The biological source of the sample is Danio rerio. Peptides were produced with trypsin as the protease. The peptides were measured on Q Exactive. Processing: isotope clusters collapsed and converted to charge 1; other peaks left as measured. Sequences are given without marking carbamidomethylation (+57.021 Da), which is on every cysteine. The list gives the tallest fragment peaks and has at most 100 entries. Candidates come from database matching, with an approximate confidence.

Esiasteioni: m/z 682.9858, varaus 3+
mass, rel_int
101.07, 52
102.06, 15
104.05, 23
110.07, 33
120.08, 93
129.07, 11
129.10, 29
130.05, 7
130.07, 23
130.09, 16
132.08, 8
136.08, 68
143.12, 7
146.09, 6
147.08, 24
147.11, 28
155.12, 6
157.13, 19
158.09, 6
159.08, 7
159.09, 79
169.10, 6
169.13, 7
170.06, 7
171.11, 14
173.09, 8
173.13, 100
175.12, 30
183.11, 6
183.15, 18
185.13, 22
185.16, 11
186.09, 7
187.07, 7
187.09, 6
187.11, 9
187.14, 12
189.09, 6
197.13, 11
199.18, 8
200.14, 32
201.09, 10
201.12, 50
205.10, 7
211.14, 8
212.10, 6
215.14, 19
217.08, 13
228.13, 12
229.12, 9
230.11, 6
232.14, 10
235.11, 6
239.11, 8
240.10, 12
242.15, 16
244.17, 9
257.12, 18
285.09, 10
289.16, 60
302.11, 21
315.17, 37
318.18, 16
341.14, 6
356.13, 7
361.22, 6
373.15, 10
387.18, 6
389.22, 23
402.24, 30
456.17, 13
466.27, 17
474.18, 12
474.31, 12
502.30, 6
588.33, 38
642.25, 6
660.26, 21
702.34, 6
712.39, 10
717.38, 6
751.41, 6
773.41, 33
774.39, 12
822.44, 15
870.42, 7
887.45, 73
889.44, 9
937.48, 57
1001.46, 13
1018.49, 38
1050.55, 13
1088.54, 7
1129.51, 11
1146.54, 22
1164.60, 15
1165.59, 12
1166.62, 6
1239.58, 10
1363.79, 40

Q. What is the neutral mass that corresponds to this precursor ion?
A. 2045.936 Da. Working: subtract the proton mass 1.00728 from the m/z, then multiply by 3.

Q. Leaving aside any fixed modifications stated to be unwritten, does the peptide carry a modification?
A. Negative.

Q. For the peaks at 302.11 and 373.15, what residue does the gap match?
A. Observed 71.04, residue mass 71.04, matched to alanine (A).

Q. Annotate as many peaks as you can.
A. {"101.07": "imm Q", "102.06": "imm E", "104.05": "imm M", "158.09": "y(1)-17", "159.09": "imm W", "175.12": "y(1)", "228.13": "int LGG", "232.14": "y(2)", "289.16": "y(3)", "302.11": "b(2)", "373.15": "b(3)", "402.24": "y(4)", "588.33": "y(5)", "642.25": "b(6)-18", "660.26": "b(6)", "773.41": "y(7)", "870.42": "y(8)-17", "887.45": "y(8)", "1001.46": "y(9)-17", "1018.49": "y(9)", "1129.51": "y(10)-17", "1146.54": "y(10)"}

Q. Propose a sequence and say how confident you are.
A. WDAESAIQQMNGQWLGGR - firm

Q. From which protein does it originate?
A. Cytotoxic granule-associated RNA-binding protein 1,-like (tia1l, Q7ZVM6), residues 149 to 166.

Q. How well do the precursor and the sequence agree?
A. Calculated m/z: 682.9865; error: -1.1 ppm.